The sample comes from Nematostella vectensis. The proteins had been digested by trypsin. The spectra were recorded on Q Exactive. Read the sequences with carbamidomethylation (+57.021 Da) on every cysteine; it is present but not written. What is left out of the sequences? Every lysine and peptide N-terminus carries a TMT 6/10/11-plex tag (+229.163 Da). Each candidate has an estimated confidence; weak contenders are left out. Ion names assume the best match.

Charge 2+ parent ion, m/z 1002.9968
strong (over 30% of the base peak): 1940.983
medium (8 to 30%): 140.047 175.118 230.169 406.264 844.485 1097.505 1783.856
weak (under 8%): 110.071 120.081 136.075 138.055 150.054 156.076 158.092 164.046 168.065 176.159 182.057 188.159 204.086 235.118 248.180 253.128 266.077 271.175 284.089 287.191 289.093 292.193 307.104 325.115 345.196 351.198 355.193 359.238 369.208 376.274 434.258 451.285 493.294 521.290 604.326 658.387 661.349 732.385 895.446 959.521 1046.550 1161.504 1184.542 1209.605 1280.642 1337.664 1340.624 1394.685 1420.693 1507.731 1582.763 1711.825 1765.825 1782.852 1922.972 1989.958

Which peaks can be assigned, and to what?
175.118 y1+ +R, 359.238 y3+ +AI, 658.387 y6+ +GLE, 844.485 y8+ +SV, 959.521 y9+ +D, 1046.550 y10+ +S, 1209.605 y11+ +Y, 1280.642 y12+ +A, 1337.664 y13+ +G, 287.191 b1+ +G, 434.258 b2+ +F, 521.290 b3+ +S, 1161.504 b9+, 158.092 y1-NH3+, 271.175 y2-NH3+, 1420.693 y14-CH4SO+, 1507.731 y15-CH4SO+, 604.326 b4-CH4SO+, 661.349 b5-CH4SO+, 732.385 b6-CH4SO+, 895.446 b7-CH4SO+, 1097.505 b9-CH4SO+, 1184.542 b10-CH4SO+, 1340.624 b12-CH4SO+, 406.264 a2+, 493.294 a3+, 120.081 Imm-F, 136.075 Imm-Y, 230.169 cleaved tag

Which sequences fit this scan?
GFSM[Oxidation]GAYSDSVGLEAIR
Confidence: 99%
Other possibilities: none